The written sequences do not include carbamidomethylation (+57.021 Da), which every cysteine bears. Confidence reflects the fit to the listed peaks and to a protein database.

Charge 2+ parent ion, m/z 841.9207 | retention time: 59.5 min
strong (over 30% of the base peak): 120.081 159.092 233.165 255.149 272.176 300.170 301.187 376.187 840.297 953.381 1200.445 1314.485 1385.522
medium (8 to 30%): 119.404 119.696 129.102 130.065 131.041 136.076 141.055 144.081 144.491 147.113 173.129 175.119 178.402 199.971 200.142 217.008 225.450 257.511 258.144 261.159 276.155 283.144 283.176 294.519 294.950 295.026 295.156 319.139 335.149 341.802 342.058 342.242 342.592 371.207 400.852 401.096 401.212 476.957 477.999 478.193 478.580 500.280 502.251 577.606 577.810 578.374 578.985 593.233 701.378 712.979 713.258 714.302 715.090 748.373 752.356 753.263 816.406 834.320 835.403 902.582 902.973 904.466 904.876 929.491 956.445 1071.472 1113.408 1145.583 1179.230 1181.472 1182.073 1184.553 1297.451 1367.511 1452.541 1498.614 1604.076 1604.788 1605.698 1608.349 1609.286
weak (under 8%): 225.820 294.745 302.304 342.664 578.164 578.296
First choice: FIDYSQIDKAPEEK - strong
Mods: none | Molecular formula: C76H115N17O26 | Mass error: +4.1 ppm | Share of listed intensity explained: 14% | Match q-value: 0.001 | Protein: Elongation factor Tu (A0A0F7SMP1) | Position in protein: 114-127 | Stretches of unproven order: F1-I2, Y4-Q6, K9-A10, P11-E12
What each peak is:
immonium F: 120.081
y1-H2O: 129.102
immonium Y: 136.076
y1: 147.113
a2: 233.165
y2-H2O: 258.144
b2: 261.159
y2: 276.155
b3: 376.187
y4: 502.251
y6: 701.378
y7: 816.406
y8: 929.491
Further peaks fit a co-eluting peptide: WLANSCLSCEECR, charge 2, m/z 842.85; its peaks: y1 175.119, b2 300.170, y2 335.149, b3 371.207, y4 593.233, y5 753.263, y6 840.297, y7 953.381, y8 1113.408, y9 1200.445, y10 1314.485, y11 1385.522, y12 1498.614

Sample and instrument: Species of origin: Phaffia rhodozyma. Peptides were produced with trypsin as the protease. The spectra come from Q Exactive HF-X, and fragmentation was by HCD.